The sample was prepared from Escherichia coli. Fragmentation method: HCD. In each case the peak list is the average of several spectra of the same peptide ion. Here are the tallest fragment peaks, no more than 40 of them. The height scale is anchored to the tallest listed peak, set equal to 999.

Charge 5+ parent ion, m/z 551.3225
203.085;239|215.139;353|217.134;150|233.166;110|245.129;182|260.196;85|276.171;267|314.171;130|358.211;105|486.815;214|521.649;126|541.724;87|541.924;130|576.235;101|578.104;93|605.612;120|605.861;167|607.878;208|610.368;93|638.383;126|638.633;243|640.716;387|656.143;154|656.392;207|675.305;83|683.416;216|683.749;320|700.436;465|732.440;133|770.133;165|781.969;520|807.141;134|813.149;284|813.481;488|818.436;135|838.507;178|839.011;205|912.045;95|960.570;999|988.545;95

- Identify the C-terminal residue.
  Lysine (K).

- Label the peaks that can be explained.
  {"y2 +IK": 260.196, "y9^2+": 486.815, "y11^2+ +LE": 607.878, "y13^2+ +GK": 700.436, "y14^2+ +Y": 781.969, "y14^3+": 521.649, "y15^2+ +I": 838.507, "y16^2+ +F": 912.045, "y17^2+ +P": 960.570, "y17^3+": 640.716, "y18^3+ +K": 683.416, "y19^3+ +F": 732.440, "y20^3+ +L": 770.133, "y21^3+ +E": 813.149, "b2 +MA": 203.085, "internal TI": 215.139, "internal PF-28": 217.134, "internal PF": 245.129, "internal FK": 276.171, "internal ALE": 314.171, "internal PFI": 358.211, "y18^3+ iso1": 683.749, "y21^3+ iso1": 813.481, "y15^2+ iso1": 839.011}

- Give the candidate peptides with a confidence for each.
  MALELFKPFIYGKLELRGLATTIK
Conf.: 99%

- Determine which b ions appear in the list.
  b2.